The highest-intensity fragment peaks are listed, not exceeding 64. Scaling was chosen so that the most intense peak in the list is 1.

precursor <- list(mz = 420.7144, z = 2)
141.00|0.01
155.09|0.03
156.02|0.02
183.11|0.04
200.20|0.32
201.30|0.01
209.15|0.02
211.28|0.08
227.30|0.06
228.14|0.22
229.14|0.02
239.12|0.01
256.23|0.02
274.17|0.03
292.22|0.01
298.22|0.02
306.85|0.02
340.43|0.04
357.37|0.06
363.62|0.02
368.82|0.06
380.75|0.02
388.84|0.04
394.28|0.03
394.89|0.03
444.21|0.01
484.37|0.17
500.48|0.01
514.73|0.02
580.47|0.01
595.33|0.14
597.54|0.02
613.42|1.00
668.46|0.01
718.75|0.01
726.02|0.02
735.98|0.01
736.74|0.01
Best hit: NIESGIAH
Confidence in the match: very high
Other possibilities: none close
Mods: none | Theoretical neutral mass: 839.4137 Da | Error: +0.6 ppm | Share of listed intensity explained: 77% | Protein match: Small ribosomal subunit protein uS11 (rpsK, P04969) | Species: Bacillus subtilis | Peptide ends: one end was not made by the enzyme | Residues whose order the peaks leave open: N1-I2, S4-I6, A7-H8
Ions assigned: 200.20 = a_2, 211.28 = b_2-NH3, 227.30 = y_2, 228.14 = b_2, 357.37 = b_3, 484.37 = y_5, 595.33 = y_6-H2O, 597.54 = b_6-NH3, 613.42 = y_6

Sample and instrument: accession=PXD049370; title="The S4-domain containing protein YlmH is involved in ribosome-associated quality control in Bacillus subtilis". Organism: Bacillus subtilis subsp. subtilis str. 168. Conditions of this sample: strain: 168; material: cells; medium: LB; extract: anti-FLAG affinity pull-down, in-gel tryptic digest. Protein digestion was performed with trypsin. Spectra from Q Exactive Plus. Fragment tolerance: 0.5 m/z.